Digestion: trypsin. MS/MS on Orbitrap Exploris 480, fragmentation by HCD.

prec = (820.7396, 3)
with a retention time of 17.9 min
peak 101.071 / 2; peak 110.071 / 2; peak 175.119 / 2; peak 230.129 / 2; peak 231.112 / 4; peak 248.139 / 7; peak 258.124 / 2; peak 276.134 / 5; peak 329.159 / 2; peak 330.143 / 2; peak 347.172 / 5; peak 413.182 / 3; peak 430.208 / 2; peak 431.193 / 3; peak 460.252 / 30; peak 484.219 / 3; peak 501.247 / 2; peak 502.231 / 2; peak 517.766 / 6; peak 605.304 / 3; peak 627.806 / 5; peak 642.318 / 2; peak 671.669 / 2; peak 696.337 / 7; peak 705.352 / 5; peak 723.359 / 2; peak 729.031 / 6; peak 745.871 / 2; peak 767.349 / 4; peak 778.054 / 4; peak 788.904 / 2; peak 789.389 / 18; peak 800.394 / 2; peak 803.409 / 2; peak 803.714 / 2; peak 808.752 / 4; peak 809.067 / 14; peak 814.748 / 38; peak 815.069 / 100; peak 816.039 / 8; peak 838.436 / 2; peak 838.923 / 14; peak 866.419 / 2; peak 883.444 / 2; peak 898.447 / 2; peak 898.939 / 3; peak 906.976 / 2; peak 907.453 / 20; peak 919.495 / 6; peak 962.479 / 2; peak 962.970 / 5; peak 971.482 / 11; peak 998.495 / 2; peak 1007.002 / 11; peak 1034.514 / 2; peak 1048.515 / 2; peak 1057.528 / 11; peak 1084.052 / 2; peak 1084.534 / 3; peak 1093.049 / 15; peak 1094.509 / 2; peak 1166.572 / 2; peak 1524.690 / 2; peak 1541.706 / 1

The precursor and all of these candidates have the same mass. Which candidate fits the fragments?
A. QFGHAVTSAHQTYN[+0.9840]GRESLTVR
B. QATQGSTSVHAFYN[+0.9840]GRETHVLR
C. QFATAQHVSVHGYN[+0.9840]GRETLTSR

Option: C; peptide: QFATAQHVSVHGYN[+0.9840]GRETLTSR. Count the b and y ions that match: 4 for A, 2 for B and 20 for C.

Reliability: very high, 99%
Labelled peaks: {"175.12": "y1", "919.50": "y8", "460.25": "y8^2", "1034.51": "y9", "517.77": "y9^2", "627.81": "y11^2", "696.34": "y12^2", "745.87": "y13^2", "789.39": "y14^2", "838.92": "y15^2", "907.45": "y16^2", "971.48": "y17^2", "1007.00": "y18^2", "1057.53": "y19^2", "705.35": "y19^3", "1093.05": "y20^2", "729.03": "y20^3", "1166.57": "y21^2", "778.05": "y21^3", "276.13": "b2", "347.17": "b3", "883.44": "b8", "1541.71": "b14", "230.13": "y4-17^2", "898.45": "y16-18^2", "898.94": "y16-17^2", "962.48": "y17-18^2", "962.97": "y17-17^2", "998.50": "y18-17^2", "1048.52": "y19-18^2", "1084.53": "y20-17^2", "258.12": "b2-18", "329.16": "b3-18", "330.14": "b3-17", "430.21": "b4-18", "431.19": "b4-17", "501.25": "b5-18", "502.23": "b5-17", "767.35": "b7-17", "866.42": "b8-17", "1524.69": "b14-17", "101.07": "a1", "248.14": "a2", "815.07": "precursor-17^3", "110.07": "imm. H"}